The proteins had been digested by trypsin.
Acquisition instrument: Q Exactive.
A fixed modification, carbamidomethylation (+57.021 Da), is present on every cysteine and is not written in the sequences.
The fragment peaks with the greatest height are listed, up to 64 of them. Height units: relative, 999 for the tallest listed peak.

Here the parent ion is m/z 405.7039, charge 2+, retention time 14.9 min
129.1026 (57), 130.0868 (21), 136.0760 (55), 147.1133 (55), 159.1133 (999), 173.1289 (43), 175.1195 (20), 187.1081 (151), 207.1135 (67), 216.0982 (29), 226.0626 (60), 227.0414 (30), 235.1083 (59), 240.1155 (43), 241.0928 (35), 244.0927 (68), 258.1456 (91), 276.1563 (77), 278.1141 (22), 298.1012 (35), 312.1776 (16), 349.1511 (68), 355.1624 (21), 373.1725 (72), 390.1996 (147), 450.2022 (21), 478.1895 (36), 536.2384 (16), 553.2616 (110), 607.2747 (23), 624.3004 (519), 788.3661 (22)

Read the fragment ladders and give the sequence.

Charge 2+ and m/z 405.7039 put the neutral mass of the precursor at 809.393 Da.

Stepping through the y ions from the C-terminus, beginning from water plus a proton (19.018):
y1 147.1133: +128.0955 = K
y2 276.1563: +129.0430 = E
y3 390.1996: +114.0433 = N
y4 553.2616: +163.0620 = Y
y5 624.3004: +71.0388 = A
Gap from the last y ion to MH+: 186.10 = maybe S + V; order not shown

The b-ion series, read from the N-terminus, with a start of 1.007 (one proton):
b2 187.1081: +186.1008 = maybe S + V; order not shown
b3 258.1456: +71.0375 = A

That gives [186.1008 Da]AYNEK; these steps do not settle the rest.

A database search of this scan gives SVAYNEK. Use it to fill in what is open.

186.1008: SV, 186.100 by calculation
Its calculated mass is 809.392 Da, and the precursor gives 809.393.

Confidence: 0.99
Peak assignments: y1 +K 147.1133 | y2 +E 276.1563 | y3 +N 390.1996 | y4 +Y 553.2616 | y5 +A 624.3004 | b2 +SV 187.1081 | b3 +A 258.1456 | y1-18 129.1026 | y1-17 130.0868 | y3-17 373.1725 | y4-17 536.2384 | y5-17 607.2747 | a2 159.1133 | int AY-28 207.1135 | int NE-28 216.0982 | int AY 235.1083 | int NE 244.0927 | int YN 278.1141 | int AYN 349.1511 | immonium Y 136.0760